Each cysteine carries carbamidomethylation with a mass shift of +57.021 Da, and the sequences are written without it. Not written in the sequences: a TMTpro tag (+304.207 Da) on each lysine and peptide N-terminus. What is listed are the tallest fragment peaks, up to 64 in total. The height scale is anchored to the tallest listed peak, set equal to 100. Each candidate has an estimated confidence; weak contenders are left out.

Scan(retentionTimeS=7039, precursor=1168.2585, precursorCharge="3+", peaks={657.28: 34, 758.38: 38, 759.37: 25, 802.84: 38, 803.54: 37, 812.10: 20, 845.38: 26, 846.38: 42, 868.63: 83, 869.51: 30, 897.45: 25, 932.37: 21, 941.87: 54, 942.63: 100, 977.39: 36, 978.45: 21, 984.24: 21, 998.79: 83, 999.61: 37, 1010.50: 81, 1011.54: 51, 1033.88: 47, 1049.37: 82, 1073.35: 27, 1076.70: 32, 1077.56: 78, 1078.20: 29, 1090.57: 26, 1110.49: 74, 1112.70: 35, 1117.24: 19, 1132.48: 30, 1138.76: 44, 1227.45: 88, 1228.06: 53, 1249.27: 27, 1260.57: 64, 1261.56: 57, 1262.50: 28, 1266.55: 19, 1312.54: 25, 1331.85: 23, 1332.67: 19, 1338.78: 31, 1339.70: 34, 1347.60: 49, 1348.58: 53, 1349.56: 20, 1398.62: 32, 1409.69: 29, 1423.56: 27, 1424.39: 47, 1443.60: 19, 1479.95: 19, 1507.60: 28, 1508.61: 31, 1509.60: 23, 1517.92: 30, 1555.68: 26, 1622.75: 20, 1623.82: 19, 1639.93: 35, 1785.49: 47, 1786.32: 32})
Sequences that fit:
- GQMIYLPEADSILFLCSPSVMNLDDLTR [good, 90%]
Modified residues: only the fixed ones
Formula: C148[13C]7H249N35[15N]2O48S3
Precursor error: +0.5 ppm
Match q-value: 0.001
Source protein: Guanylate cyclase soluble subunit beta-1 (GUCY1B1, Q02153)
Position in protein: 308-335
Precursor neutral mass: 3501.754 Da
Peak assignments: 812.10 b12++, 846.38 y7, 897.45 b5, 932.37 y16-NH3++ or y16-H2O++, 941.87 b14++, 977.39 y8, 978.45 y8 iso1, 998.79 b15++, 1010.50 b6, 1011.54 b6 iso1, 1090.57 b7-NH3, 1260.57 y11, 1261.56 y11 iso1, 1347.60 y12, 1507.60 y13, 1508.61 y13 iso1, 1622.75 b12, 1623.82 b12 iso1

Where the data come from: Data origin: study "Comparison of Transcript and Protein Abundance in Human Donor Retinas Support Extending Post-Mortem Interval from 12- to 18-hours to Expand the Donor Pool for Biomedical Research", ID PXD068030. The origin of the sample is Homo sapiens. Sample details: material: retina (macular punch inferior to fovea); mixed in multiplex: post-mortem interval 12 h and 18 h, 7 donors; fraction: high pH fraction 30% acetonitrile. Protease used: trypsin. The mass spectrometer used was Orbitrap Eclipse, with CID as the fragmentation method. Fragment tolerance: 0.5 m/z.